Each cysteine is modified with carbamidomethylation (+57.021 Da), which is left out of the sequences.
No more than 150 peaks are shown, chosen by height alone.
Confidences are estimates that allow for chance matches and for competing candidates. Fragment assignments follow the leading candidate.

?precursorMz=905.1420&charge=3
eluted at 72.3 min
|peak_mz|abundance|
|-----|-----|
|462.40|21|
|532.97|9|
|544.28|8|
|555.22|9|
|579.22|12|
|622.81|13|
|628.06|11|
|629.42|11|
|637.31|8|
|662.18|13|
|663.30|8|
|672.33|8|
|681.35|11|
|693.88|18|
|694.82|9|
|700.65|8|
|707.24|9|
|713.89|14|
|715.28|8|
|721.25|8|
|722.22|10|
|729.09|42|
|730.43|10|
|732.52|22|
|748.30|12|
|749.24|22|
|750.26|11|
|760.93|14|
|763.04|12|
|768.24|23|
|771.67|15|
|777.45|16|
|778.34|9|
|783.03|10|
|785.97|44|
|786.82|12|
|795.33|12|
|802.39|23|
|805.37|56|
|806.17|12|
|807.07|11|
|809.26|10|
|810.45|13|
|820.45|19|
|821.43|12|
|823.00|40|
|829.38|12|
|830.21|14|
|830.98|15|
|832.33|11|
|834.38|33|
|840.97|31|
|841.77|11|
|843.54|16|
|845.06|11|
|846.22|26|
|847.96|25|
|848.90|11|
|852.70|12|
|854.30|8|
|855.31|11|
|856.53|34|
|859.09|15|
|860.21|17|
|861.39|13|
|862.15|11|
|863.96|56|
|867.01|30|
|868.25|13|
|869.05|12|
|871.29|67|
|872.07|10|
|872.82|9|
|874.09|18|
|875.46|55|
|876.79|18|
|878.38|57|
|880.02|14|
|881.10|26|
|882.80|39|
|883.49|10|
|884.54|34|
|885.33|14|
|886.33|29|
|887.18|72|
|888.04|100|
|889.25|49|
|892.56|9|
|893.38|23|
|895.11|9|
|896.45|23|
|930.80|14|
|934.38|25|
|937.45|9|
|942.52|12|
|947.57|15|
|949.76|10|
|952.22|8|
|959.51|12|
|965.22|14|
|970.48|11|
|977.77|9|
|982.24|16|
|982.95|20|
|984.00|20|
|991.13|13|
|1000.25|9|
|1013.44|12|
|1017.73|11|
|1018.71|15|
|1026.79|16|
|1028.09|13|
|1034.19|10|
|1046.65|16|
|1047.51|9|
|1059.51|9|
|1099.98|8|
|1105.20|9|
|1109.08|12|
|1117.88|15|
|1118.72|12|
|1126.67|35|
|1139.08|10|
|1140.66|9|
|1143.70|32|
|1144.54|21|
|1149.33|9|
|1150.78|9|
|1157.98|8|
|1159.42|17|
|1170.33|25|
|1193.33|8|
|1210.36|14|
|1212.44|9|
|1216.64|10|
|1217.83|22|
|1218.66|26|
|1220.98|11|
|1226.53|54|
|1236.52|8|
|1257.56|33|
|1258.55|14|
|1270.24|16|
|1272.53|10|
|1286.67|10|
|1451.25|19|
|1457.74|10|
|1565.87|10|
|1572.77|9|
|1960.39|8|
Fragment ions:
462.40 → y4
662.18 → y6 +EA
749.24 → y7 +S
820.45 → y8 +A
1046.65 → y10 +LI
1143.70 → y11 +P
1257.56 → y12 +N
721.25 → y14++ +LA
1272.53 → b13
729.09 → b15++ +LA
834.38 → b17++ +NP
947.57 → b19++ +LI
1026.79 → b21++ +AS
1126.67 → b23++ +EA
1170.33 → b24++ +S
1226.53 → b25++ +I
1270.24 → b26++ +S
982.95 → b20++ or y20++
750.26 → y7 isotope
821.43 → y8 isotope
1047.51 → y10 isotope
1258.55 → y12 isotope
Proposed sequence: LLDALHSSGYSGALANPLIASEASISR 99%
Modifications: none | Calculated monoisotopic mass: 2712.4083 Da | Error: -1.5 ppm | Cleavages seen: 11 of 26 | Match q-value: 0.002 | Measured neutral mass: 2712.404 Da | Stretches of unproven order: L1-A13, L14-A15, E22-A23

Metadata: The peptides result from digestion with trypsin. Fragmentation type: CID. MS2 resolution: low (0.5 m/z tolerance).